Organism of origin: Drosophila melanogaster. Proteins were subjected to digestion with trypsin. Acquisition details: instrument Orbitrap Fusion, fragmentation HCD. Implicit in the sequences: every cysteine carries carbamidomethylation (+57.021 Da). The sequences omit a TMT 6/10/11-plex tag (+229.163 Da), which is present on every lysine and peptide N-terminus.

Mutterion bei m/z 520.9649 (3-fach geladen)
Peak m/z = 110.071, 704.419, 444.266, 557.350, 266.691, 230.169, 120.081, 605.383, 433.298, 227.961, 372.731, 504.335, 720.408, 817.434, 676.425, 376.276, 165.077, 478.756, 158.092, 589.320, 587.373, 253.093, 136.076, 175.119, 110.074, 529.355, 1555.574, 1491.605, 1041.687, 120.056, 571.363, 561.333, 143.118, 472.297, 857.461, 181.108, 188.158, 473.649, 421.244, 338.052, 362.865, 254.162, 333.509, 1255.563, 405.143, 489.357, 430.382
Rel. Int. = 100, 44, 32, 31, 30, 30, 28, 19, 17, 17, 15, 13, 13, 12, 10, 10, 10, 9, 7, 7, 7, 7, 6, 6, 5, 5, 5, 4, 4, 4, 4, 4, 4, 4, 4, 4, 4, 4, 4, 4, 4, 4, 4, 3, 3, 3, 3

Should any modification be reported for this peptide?
No.

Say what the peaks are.
y1+ +K = 376.276, y2+ +G = 433.298, y3+ +A = 504.335, y4+ +T = 605.383, y5+ +D = 720.408, y6+ +H = 857.461, b2+ +VD = 444.266, b3+ +L = 557.350, b4+ +F = 704.419, b5++ +H = 421.244, b6++ +D = 478.756, y4-H2O+ = 587.373, a3+ = 529.355, a4+ = 676.425, int HD = 253.093, imm(H) = 110.071, imm(F) = 120.081, whole tag = 230.169

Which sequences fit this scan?
VDLFHDTAGK [99%]